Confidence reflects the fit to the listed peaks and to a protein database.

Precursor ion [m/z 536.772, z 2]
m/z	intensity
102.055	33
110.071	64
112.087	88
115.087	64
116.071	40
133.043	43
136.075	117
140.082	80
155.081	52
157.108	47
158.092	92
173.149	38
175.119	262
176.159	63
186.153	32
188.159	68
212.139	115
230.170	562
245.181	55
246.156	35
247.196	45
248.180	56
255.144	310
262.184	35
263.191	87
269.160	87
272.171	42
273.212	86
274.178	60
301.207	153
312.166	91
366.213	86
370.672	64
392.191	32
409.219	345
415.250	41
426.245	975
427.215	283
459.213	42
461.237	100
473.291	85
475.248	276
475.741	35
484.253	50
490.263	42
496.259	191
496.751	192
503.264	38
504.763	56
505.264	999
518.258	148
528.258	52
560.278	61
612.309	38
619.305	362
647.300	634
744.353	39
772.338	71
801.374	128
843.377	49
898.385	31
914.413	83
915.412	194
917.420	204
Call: (tmt)-AC(cam)GEPGPR
Probability correct: 99%
Modified residues: a TMT 6/10/11-plex tag on the N-terminus and carbamidomethylation on C2; Chemical formula: C41[13C]4H74N13[15N]O14S; Calculated monoisotopic mass: 1071.5334 Da; Backbone bonds with an ion: 7 of 7; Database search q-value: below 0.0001; Source protein: Z-DNA-binding protein 1 (Zbp1, Q9QY24); Location: 205-212; Species: Mus musculus; Order taken from the database: none
Peak labels:
102.055,E immonium
112.087,R-NH3 immonium
133.043,C(cam) immonium
157.108,y_1-H2O+
158.092,y_1-NH3+
175.119,y_1+
230.170,tag ion
255.144,y_2-NH3+
272.171,y_2+
273.212,a_1+
301.207,b_1+
312.166,y_3-NH3+
409.219,y_4-NH3+
426.245,y_4+
461.237,b_2+
490.263,a_3+
518.258,b_3+
528.258,parent-NH3++
612.309,y_6+
619.305,a_4+
647.300,b_4+
744.353,b_5+
772.338,y_7+
801.374,b_6+

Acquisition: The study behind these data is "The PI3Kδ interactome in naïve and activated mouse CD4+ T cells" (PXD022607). Sample organism: Mus musculus. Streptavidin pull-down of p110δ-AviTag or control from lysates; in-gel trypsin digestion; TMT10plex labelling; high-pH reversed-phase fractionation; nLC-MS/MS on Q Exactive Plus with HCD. Conditions of this sample: material: CD4+ T cell blasts; extract: streptavidin affinity purification; mixed: p110δ-AviTag vs control pull-down, unstimulated vs TCR-stimulated. The digesting enzyme was trypsin. MS2 spectra: HCD, acquired on Q Exactive Plus.